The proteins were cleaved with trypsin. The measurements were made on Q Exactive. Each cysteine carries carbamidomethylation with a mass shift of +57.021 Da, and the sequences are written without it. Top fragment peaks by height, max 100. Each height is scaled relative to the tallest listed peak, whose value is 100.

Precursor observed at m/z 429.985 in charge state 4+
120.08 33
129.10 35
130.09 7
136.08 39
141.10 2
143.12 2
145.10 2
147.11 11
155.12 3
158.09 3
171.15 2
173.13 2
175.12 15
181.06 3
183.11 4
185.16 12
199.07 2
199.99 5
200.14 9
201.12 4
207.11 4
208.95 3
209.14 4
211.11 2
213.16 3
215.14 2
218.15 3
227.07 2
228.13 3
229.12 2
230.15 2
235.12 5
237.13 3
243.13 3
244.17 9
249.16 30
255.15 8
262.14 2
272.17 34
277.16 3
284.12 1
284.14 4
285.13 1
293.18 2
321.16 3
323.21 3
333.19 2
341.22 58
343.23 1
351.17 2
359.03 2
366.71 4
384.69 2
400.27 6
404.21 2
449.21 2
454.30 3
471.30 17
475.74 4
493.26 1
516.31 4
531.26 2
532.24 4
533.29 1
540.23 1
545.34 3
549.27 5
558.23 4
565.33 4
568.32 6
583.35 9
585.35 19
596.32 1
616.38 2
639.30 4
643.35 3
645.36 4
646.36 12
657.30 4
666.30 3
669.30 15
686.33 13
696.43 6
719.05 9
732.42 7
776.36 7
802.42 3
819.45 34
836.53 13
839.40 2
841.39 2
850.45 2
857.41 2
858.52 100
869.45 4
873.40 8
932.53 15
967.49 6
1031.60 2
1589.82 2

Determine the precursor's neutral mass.
The expression (m/z − 1.00728) × 4 evaluates to 1715.911 Da.

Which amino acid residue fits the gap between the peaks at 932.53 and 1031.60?
The gap equals 99.07 and corresponds to valine (V), which has a residue mass of 99.07.

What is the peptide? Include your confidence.
KGDTFHVLSFNAKPR
Chance of being right: 0.99
Close rivals: nothing close

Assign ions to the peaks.
y1 +R = 175.12, y2 +P = 272.17, y3 +K = 400.27, y4 +A = 471.30, y5 +N = 585.35, y5²⁺ = 293.18, y6 +F = 732.42, y6²⁺ = 366.71, y7 +S = 819.45, y8 +L = 932.53, y9 +V = 1031.60, y9²⁺ = 516.31, b5 = 549.27, b6 +H = 686.33, b9²⁺ +VLS = 493.26, y1-NH3 = 158.09, y2-NH3 = 255.15, y5-NH3 = 568.32, y7-NH3 = 802.42, b3-NH3 = 284.12, b5-H2O = 531.26, b5-NH3 = 532.24, b6-NH3 = 669.30, b7-NH3²⁺ = 384.69, immonium F = 120.08
Probable second peptide in the scan: YIEIPPK, 2+, precursor 430.25. Ions: y1 = 147.11, y2 = 244.17, b2 = 277.16, y3 = 341.22, y4 = 454.30, y5 = 583.35, y6 = 696.43